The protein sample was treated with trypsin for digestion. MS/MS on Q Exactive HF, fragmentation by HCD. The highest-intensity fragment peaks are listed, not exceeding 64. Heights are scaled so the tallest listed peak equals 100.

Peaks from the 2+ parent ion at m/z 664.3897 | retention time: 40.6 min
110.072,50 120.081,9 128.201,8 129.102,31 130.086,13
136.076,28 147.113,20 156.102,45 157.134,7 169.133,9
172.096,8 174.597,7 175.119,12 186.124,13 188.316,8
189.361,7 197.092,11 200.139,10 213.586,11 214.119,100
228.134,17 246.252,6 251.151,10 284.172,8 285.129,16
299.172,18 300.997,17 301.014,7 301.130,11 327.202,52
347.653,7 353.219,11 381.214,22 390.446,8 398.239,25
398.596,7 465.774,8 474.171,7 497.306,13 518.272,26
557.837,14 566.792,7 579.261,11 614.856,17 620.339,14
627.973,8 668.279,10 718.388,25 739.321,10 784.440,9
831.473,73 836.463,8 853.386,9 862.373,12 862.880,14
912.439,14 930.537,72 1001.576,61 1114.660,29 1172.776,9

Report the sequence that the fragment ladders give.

Converting the precursor at m/z 664.3897 (2+) to neutral mass gives 1326.765 Da.

The y ladder begins at 19.018 (water plus a proton) and is read from the C-terminus:
y1 147.113: +128.095 = K
y3 381.214: +234.101 = a mass that would fit A + Y, or F + S, or H + P
y4 518.272: +137.058 = H
y 718.388: +200.116 = a mass that would fit L/I + S, or T + V
y 831.473: +113.085 = L/I
y 930.537: +99.064 = V
y 1001.576: +71.039 = A
y 1114.660: +113.084 = L/I
From the end of the y ladder to the whole peptide (MH+): 213.11 = a mass that would fit G + R, or N + V

Starting from a proton (1.007), the b series reads from the N-terminus:
b2 214.119: +213.112 = a mass that would fit G + R, or N + V
b3 327.202: +113.083 = L/I
b4 398.239: +71.037 = A
b5 497.306: +99.067 = V

Combined: <213.112>LAVL<200.116>H<234.101>K. These steps give only the mass of each gap. L is written for L/I.

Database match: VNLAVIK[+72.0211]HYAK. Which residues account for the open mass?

213.112 Da is VN, whose residues add up to 213.111.
200.116 Da is K[+72.0211], whose residues add up to 200.116.
234.101 Da is YA, whose residues add up to 234.100.
Its calculated mass is 1326.766 Da, and the precursor gives 1326.765.

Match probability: 90%
Marked peaks: 147.113: y1; 381.214: y3; 518.272: y4; 718.388: y5; 831.473: y6; 930.537: y7; 465.774: y7²⁺; 1001.576: y8; 1114.660: y9; 557.837: y9²⁺; 614.856: y10²⁺; 214.119: b2; 327.202: b3; 398.239: b4; 497.306: b5; 129.102: y1-H2O; 130.086: y1-NH3; 200.139: y2-H2O; 197.092: b2-NH3; 186.124: a2; 228.134: internal NL; 299.172: internal NLA; 301.130: internal HY; 110.072: imm H; 136.076: imm Y